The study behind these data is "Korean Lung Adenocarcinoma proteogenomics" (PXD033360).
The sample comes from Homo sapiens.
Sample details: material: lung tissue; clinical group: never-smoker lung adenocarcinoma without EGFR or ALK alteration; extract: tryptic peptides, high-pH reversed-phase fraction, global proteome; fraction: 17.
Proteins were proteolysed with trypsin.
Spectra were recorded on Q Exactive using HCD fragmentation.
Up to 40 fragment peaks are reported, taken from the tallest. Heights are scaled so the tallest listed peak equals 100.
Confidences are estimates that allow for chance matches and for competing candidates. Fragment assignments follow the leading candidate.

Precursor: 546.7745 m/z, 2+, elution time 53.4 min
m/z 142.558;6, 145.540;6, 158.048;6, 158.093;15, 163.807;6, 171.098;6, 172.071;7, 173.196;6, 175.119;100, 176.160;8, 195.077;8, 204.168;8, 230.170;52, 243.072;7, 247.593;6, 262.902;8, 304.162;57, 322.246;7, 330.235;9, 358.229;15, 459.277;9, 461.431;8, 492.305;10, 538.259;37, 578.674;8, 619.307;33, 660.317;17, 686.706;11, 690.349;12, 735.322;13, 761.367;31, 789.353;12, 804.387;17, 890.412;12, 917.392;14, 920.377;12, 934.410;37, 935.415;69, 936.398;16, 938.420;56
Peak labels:
158.093: y1-NH3
175.119: y1
230.170: intact tag
330.235: a1
358.229: b1
459.277: b2
538.259: p-NH3(2+)
619.307: b3
690.349: b4
735.322: y6
804.387: b5
ID: [TMT6plex]-QTC[Carbamidomethyl]ANNR
Chance of being right: 0.98
Molecular formula: C39[13C]4H74N15[15N]O15S
Theoretical neutral mass: 1091.5345 Da
Precursor error: -0.0 ppm
Share of listed intensity explained: 40%
Bonds covered: 6 of 6
Protein: Nidogen-1 (NID1, P14543)
Organism: Homo sapiens